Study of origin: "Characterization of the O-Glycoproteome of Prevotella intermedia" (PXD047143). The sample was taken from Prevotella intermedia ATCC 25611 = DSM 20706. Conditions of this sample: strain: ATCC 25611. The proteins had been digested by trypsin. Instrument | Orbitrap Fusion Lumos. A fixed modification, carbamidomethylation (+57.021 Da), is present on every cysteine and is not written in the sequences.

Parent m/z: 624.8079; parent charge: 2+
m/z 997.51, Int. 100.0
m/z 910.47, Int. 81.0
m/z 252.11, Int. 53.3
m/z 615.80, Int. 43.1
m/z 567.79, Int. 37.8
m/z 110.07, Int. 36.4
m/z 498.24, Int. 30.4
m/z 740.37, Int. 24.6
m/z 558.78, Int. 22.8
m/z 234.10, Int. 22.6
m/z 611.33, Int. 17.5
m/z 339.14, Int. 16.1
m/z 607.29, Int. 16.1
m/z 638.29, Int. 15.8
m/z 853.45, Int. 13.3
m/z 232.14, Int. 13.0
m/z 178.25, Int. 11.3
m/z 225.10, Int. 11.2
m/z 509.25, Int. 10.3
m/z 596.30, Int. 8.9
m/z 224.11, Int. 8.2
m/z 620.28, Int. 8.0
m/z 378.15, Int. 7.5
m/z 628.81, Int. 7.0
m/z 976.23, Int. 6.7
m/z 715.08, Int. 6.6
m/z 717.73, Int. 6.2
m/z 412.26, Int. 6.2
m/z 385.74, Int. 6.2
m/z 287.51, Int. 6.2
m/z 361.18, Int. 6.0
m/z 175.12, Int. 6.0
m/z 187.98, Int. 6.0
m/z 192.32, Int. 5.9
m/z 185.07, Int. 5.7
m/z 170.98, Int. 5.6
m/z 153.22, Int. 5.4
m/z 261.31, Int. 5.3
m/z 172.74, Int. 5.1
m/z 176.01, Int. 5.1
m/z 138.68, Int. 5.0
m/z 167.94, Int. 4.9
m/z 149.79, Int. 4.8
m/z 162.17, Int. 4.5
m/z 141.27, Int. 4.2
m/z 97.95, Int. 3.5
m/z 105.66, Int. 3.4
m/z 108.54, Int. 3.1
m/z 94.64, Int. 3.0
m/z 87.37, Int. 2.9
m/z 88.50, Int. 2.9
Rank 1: GGHSGLEIHEGR - 99%
Modifications: none | Calculated mass: 1247.6007 Da | Precursor error: +0.4 ppm | Backbone bonds with an ion: 11 of 11 | Observed mass: 1247.601 Da | Residues whose order the peaks leave open: none
Peak identities: 110.07 is imm. H, 175.12 is y_1, 224.11 is a_3, 225.10 is HS internal, 232.14 is y_2, 234.10 is b_3-18, 252.11 is b_3, 339.14 is b_4, 361.18 is y_3, 378.15 is b_5-18, 498.24 is y_4, 509.25 is b_6, 558.78 is y_10-18^2, 567.79 is y_10^2, 596.30 is y_11^2, 611.33 is y_5, 615.80 is p-18^2, 620.28 is b_7-18, 638.29 is b_7, 740.37 is y_6, 853.45 is y_7, 910.47 is y_8, 997.51 is y_9